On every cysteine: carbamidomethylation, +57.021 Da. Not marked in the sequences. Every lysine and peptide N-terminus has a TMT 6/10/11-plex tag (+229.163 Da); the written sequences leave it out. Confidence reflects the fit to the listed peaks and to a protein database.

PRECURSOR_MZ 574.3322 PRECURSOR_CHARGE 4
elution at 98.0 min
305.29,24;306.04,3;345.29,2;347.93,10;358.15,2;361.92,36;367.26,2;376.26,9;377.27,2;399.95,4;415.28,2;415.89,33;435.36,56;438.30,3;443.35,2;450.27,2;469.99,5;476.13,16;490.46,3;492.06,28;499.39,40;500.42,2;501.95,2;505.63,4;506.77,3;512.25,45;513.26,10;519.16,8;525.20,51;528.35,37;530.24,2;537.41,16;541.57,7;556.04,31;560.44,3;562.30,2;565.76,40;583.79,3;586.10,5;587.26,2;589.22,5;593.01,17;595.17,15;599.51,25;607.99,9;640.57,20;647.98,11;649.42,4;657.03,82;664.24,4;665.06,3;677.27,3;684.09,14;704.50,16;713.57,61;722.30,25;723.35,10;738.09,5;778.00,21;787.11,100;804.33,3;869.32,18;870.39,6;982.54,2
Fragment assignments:
ion	m/z
b4(2+)	305.29
y1	376.26
y1+i	377.27
y3(2+)	415.89
y8(3+)	476.13
b7(2+)	492.06
y4(2+)	499.39
b3	512.25
b3+i	513.26
y9(3+)	525.20
y5(2+)	556.04
b9(2+)	593.01
y11(3+)	595.17
y6(2+)	599.51
y7-H3PO4(2+)	607.99
y7-H2O(2+)	647.98
b10(2+)	649.42
y7(2+)	657.03
y8-H3PO4(2+)	664.24
b11-H3PO4(2+)	684.09
y8-H2O(2+) or b5-H2O	704.50
y8(2+)	713.57
b5	722.30
b5+i	723.35
y9-H3PO4(2+)	738.09
y9-H2O(2+)	778.00
y9(2+)	787.11
b6	869.32
b6+i	870.39
b7	982.54
Leading candidate: PGQPLFLDSIS(+79.97)PKK (confidence 0.99)
Modifications: phosphorylation on S11; Chemical formula: C95[13C]12H176N20[15N]3O29P; Monoisotopic mass: 2293.3056 Da; Explained intensity: 71%; Bonds covered: 10 of 13; Residues the ladder does not order: P1-Q3, P12-K13

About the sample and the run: Sample organism: Homo sapiens. Sample details: strain: HEK293T; material: cells; extract: phosphopeptide enrichment (Fe-NTA); fraction: 1. Proteins were digested with trypsin. Instrument used: Orbitrap Fusion Lumos. Fragmentation used: CID. Fragment masses are of low resolution, good to about 0.5 m/z.